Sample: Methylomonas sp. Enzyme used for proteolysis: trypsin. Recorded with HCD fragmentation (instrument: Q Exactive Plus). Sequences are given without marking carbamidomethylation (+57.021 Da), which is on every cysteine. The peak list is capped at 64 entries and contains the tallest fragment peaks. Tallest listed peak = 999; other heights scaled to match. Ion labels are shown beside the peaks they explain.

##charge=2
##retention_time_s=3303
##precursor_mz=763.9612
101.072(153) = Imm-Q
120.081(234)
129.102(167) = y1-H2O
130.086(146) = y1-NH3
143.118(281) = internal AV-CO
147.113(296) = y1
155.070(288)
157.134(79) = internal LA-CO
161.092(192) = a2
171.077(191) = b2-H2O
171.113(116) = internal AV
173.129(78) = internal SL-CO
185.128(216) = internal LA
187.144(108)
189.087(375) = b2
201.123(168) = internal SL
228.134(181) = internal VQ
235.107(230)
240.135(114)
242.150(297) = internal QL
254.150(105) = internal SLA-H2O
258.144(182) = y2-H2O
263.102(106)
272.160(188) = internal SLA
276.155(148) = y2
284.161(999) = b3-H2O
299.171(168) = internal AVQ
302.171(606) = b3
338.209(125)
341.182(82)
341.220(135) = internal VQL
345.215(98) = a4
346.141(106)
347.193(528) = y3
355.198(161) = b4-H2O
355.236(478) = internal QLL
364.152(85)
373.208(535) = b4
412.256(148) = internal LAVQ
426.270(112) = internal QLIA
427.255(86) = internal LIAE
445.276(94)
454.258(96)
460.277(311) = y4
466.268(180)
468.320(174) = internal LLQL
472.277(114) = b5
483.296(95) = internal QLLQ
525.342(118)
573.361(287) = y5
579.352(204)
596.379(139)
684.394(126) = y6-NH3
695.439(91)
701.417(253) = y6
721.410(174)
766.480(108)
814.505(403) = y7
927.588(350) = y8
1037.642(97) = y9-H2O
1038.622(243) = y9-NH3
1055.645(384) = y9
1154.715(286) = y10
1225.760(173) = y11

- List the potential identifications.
  1. TSLAVQLLQLIAEK - confident

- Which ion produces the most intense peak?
  Identity of m/z 284.161: b3-H2O - the first 3 residues (TSL), charge 1+ after loss of water.

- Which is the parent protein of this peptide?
  Coenzyme A biosynthesis bifunctional protein CoaBC (coaBC, A0A177NA07, Methylomonas koyamae), residues 383 to 396.

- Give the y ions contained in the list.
  y1, y2, y3, y4, y5, y6, y7, y8, y9, y10 and y11.

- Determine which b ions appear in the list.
  b2, b3, b4 and b5.